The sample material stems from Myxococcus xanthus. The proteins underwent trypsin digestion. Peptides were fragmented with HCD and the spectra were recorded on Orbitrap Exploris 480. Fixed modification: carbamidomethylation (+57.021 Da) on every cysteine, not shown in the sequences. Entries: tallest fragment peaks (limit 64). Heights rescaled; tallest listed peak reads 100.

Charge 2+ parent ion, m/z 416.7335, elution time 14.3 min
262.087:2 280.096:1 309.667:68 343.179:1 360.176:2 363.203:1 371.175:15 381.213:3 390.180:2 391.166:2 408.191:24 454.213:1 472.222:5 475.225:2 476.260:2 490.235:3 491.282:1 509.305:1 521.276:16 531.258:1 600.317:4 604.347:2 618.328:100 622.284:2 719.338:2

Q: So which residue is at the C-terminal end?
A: K = lysine.

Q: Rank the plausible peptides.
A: TLPLCTK, strong, 95%

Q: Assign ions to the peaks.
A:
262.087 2 int CT
280.096 1 ?
309.667 68 y5 2+
343.179 1 ?
360.176 2 ?
363.203 1 ?
371.175 15 int PLC
381.213 3 ?
390.180 2 y3-H2O
391.166 2 y3-NH3
408.191 24 y3
454.213 1 ?
472.222 5 int PLCT
475.225 2 ?
476.260 2 ?
490.235 3 ?
491.282 1 ?
509.305 1 ?
521.276 16 y4
531.258 1 ?
600.317 4 y5-H2O
604.347 2 ?
618.328 100 y5
622.284 2 ?
719.338 2 ?

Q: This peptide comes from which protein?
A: Branched-chain keto acid dehydrogenase E1 beta subunit (Q50851), residues 236 to 242; it is shared, with other genes numbering 1.

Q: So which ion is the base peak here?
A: m/z: 618.328 | Ion: y5 | Description: the last 5 residues (PLCTK), charge 1+

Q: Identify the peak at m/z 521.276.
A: m/z 521.276 = y4; the last 4 residues (LCTK), charge 1+.

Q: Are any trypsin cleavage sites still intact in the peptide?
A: Count: 0.